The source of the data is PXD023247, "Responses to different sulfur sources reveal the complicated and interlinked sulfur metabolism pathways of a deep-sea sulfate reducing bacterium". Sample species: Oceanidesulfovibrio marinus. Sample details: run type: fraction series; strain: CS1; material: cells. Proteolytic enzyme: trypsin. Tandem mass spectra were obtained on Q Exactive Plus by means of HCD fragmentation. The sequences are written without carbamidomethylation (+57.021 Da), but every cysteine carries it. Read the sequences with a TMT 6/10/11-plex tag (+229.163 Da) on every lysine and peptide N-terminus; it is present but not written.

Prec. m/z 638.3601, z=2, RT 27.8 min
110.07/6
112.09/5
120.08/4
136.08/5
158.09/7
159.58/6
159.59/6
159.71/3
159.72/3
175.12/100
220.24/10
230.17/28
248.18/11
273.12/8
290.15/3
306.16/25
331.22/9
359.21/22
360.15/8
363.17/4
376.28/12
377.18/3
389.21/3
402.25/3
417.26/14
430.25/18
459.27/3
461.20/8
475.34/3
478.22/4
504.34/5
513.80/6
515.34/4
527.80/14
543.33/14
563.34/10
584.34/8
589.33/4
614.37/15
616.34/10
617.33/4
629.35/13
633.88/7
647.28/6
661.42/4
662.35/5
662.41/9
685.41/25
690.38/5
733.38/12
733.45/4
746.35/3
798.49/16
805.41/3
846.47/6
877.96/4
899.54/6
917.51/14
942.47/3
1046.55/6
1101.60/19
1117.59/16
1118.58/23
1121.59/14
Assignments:
175.12: y1 +R
290.15: y2 +D
377.18: y3 +S
478.22: y4 +T
662.35: y6 +AI
733.38: y7 +A
846.47: y8 +I
917.51: y9 +A
359.21: b1 +E
430.25: b2 +A
543.33: b3 +I
614.37: b4 +A
685.41: b5 +A
798.49: b6 +I
899.54: b7 +T
1101.60: b9 +SD
158.09: y1-NH3
273.12: y2-NH3
360.15: y3-NH3
461.20: y4-NH3
331.22: a1
402.25: a2
515.34: a3
629.35: parent-H2O²⁺
112.09: imm R-NH3
230.17: tag ion
Candidates, best first: {"EAIAAITSDR": "99%"}
Theoretical neutral mass: 1274.7033 Da; Mass error: +1.8 ppm; Bond coverage: 9 of 9; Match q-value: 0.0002; Measured neutral mass: 1274.706 Da